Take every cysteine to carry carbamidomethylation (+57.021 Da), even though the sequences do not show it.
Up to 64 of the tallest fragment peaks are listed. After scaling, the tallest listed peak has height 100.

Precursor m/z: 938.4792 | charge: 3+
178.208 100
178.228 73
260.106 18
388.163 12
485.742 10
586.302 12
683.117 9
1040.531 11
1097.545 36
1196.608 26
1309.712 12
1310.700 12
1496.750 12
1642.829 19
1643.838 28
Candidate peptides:
1) MQQIEEVSILFADIVGFTK(+114.04)MSANK (highly likely)
Modifications: a diglycine remnant of ubiquitin on K19 | Chemical formula: C124H201N31O39S2 | Calculated monoisotopic mass: 2812.4139 Da | Error: +0.7 ppm | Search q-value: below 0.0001 | From protein: Adenylate cyclase type 9 (ADCY9, O60503) | Neutral mass: 2812.416 Da | Order not fixed by the main ion series: M1-Q2, I4-L10, F11-D13, F17-K24
Peak assignments:
178.208 100 none
178.228 73 none
260.106 18 b_2+
388.163 12 b_3+
485.742 10 none
586.302 12 none
683.117 9 none
1040.531 11 y_8+
1097.545 36 y_9+
1196.608 26 y_10+
1309.712 12 y_11+
1310.700 12 none
1496.750 12 none
1642.829 19 y_14+
1643.838 28 y_14+ M+1

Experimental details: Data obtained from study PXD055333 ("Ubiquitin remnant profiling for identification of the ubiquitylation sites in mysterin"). This sample is of Homo sapiens origin. Experimental condition: strain: HEK293T; material: cells; genotype: mysterin RING finger and RZ finger mutant (H4014N/H4509A) overexpression; extract: K-ε-GG ubiquitin remnant peptide enrichment. Digestion of the proteins employed trypsin. The instrument in this experiment was Orbitrap Fusion Lumos; ions were fragmented by HCD.